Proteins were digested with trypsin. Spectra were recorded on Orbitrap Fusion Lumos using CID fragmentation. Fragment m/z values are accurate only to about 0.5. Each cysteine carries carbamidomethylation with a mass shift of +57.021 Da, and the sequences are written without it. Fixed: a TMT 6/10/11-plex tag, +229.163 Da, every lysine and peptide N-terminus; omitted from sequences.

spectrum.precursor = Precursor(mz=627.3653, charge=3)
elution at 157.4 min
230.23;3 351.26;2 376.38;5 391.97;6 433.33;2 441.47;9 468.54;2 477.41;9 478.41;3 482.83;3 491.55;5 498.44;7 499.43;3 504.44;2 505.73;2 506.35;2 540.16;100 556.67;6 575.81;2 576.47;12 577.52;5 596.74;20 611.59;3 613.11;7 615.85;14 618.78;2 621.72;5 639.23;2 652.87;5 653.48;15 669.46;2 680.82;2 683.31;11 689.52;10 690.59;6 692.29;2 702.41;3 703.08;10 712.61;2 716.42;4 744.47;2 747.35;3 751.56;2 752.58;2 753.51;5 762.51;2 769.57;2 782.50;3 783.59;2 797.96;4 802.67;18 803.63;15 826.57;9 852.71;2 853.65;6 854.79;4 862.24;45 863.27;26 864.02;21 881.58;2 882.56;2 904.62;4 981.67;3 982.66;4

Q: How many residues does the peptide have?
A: 15 residues long.

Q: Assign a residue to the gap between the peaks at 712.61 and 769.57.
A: The residue mass of glycine (G) is 57.02, which matches the gap of 56.96.

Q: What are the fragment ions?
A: y4 = 498.44 | y6 = 712.61 | y7 = 769.57 | b4 = 669.46 | b5 = 782.50 | b6 = 881.58 | b6++ or b2 = 441.47 | b11-H2O++ or b11-NH3++ = 683.31 | b5 13C = 783.59

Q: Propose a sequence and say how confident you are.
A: NPNNLVETGTLPILR
Probability correct: 98%

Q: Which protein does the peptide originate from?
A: E3 ubiquitin-protein ligase RNF6 (RNF6, Q9Y252), residues 573 to 587.

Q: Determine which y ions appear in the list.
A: y4, y6 and y7.

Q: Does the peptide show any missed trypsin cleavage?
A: No site was missed.

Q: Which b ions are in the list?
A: b4, b5 and b6.